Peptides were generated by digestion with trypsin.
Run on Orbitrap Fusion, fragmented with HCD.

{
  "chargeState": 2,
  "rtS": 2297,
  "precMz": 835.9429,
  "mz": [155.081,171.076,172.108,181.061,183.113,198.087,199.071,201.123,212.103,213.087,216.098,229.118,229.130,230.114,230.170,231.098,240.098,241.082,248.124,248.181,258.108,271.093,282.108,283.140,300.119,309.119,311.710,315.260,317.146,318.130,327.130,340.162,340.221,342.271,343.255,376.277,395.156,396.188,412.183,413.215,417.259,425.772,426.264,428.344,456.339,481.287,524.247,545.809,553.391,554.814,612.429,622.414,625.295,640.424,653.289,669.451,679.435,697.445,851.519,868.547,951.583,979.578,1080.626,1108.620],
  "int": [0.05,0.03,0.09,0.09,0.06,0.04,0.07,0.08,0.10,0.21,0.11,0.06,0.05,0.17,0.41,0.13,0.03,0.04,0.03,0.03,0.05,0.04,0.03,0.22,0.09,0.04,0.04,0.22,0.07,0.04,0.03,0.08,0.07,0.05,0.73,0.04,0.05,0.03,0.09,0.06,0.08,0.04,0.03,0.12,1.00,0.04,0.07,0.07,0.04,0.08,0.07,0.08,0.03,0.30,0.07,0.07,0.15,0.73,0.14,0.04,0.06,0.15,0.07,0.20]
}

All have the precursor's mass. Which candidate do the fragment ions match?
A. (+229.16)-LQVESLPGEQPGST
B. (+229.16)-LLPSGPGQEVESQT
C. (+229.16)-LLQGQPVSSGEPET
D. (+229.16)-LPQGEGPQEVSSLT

B fits best. b and y ions matched to peaks: 1 for A, 9 for B, 2 for C and 1 for D.

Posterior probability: 99%
Explained peaks: 155.08 (int GP), 198.09 (int SQ-H2O), 201.12 (int EV-CO), 212.10 (int GPG), 216.10 (int SQ), 229.12 (int EV), 230.11 (y2-H2O), 230.17 (whole tag), 231.10 (y2-NH3), 240.10 (int QE-H2O), 248.12 (y2), 258.11 (int QE), 283.14 (int PGQ), 315.26 (a1), 317.15 (y3-H2O), 318.13 (y3-NH3), 340.16 (int GPGQ), 343.26 (b1), 396.19 (int PSGPG), 412.18 (int PGQE), 428.34 (a2), 456.34 (b2), 524.25 (int PSGPGQ), 553.39 (b3), 612.43 (a4), 622.41 (b4-H2O), 640.42 (b4), 669.45 (a5), 679.44 (b5-H2O), 697.45 (b5), 851.52 (b7), 951.58 (a8), 979.58 (b8), 1080.63 (a9), 1108.62 (b9)